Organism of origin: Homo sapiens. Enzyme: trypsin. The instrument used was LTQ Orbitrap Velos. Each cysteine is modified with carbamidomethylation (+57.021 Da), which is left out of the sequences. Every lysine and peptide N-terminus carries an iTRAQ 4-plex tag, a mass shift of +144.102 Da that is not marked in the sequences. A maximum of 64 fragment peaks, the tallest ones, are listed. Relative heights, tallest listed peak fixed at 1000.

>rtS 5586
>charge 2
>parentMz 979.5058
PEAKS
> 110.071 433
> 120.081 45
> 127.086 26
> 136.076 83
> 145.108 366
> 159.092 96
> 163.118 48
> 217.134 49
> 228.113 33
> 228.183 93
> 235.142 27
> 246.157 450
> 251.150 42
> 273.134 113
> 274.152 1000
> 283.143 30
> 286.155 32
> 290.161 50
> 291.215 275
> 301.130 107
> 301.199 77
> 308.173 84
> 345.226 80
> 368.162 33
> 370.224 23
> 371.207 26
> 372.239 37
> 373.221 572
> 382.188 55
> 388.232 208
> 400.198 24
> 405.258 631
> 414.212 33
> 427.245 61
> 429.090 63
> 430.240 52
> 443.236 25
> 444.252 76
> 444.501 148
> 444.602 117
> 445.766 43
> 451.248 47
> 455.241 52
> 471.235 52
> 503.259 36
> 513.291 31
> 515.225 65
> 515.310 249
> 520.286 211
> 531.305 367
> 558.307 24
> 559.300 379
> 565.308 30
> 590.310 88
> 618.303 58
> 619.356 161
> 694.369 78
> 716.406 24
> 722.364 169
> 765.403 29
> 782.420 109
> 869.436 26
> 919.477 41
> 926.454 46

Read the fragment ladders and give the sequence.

Precursor neutral mass is 1956.997 Da (m/z 979.5058, charge state 2+).

y ladder, read from the C-terminal end, beginning with water plus a proton (19.018):
y1 291.215: +272.197 = K(+144.10)
y2 405.258: +114.043 = N
y3 520.286: +115.028 = D
y4 619.356: +99.070 = V
y5 782.420: +163.064 = Y
y6 919.477: +137.057 = H
From the final y ion to the whole peptide (MH+): 1038.53 = a gap of unknown composition

In the b series, reading runs from the N-terminus and begins at a proton (1.007):
b1 274.152: +273.145 = E with the terminal +144.10
b2 373.221: +99.069 = V
b3 559.300: +186.079 = W
b4 722.364: +163.064 = Y
b5 869.436: +147.072 = F
b6 926.454: +57.018 = G

Across the two ladders, b 926.454 to the complement of y 919.477: 113.08 = L/I

The peptide that matches is EVWYFGLHYVDNK, with a calculated mass of 1956.998 Da. The mass differences alone cannot distinguish L from I.

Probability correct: 0.99
Annotation: Imm-H (110.07), Imm-F (120.08), Imm-Y (136.08), intact tag (145.11), Imm-W (159.09), a1 (246.16), internal-LH (251.15), internal-HY-CO (273.13), b1 (274.15), internal-VW (286.16), y1 (291.22), internal-HY (301.13), internal-GLH (308.17), a2 (345.23), internal-YFG (368.16), b2 (373.22), y2-NH3 (388.23), internal-HYV (400.20), y2 (405.26), internal-LHY (414.21), internal-FGLH (455.24), internal-GLHY (471.24), y3-NH3 (503.26), internal-LHYV (513.29), internal-HYVD (515.23), y3 (520.29), a3 (531.31), b3 (559.30), y4 (619.36), a4 (694.37), b4 (722.36), y5 (782.42), b5 (869.44), y6 (919.48), b6 (926.45)